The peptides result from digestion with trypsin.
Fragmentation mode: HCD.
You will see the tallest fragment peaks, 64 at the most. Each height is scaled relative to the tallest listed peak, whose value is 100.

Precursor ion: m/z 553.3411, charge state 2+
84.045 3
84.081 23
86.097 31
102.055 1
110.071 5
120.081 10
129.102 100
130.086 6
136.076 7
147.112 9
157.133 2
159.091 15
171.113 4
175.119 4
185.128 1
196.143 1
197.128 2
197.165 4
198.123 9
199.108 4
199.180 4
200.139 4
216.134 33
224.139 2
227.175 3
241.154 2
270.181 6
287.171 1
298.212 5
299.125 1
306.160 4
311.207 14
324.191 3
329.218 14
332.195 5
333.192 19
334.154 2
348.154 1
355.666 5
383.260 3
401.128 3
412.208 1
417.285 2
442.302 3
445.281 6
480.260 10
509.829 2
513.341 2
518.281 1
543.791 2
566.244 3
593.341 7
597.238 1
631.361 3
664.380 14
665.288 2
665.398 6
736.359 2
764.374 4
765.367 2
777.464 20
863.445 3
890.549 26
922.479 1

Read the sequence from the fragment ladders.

For precursor m/z 553.3411 and charge 2+: neutral mass 1104.668 Da.

Starting from water plus a proton (19.018), the y series reads from the C-terminus:
y1 147.112: +128.094 = K
y2 333.192: +186.080 = W
y3 480.260: +147.068 = F
y4 593.341: +113.081 = L/I
y5 664.380: +71.039 = A
y6 777.464: +113.084 = L/I
y7 890.549: +113.085 = L/I
What remains between the final y ion and the whole peptide (MH+)? 215.13 = a gap that may be K + S (this step gives no order)

b series from the N-terminal end, starting value H+ (1.007):
b2 216.134: +215.127 = a gap that may be K + S (this step gives no order)
b3 329.218: +113.084 = L/I
b4 442.302: +113.084 = L/I
b5 513.341: +71.039 = A

Sequence with mass gaps: [gap 215.127]LLALFWK. L = Leu or Ile.

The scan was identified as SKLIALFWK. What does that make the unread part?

215.127: SK, 215.127 by calculation
Its calculated mass is 1104.670 Da, and the precursor gives 1104.668.

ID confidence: near certain
Peak identities:
  147.11 y1
  333.19 y2
  480.26 y3
  593.34 y4
  664.38 y5
  777.46 y6
  890.55 y7
  509.83 y8++
  216.13 b2
  329.22 b3
  442.30 b4
  513.34 b5
  129.10 y1-H2O
  130.09 y1-NH3
  198.12 b2-H2O
  199.11 b2-NH3
  311.21 b3-H2O
  157.13 int. IA-CO
  185.13 int. IA
  199.18 int. LI-CO
  227.18 int. LI
  298.21 int. LIA
  306.16 int. FW-CO
  332.20 int. ALF
  334.15 int. FW
  445.28 int. IALF
  84.08 Imm-K-NH3
  86.10 Imm-L/I
  120.08 Imm-F
  159.09 Imm-W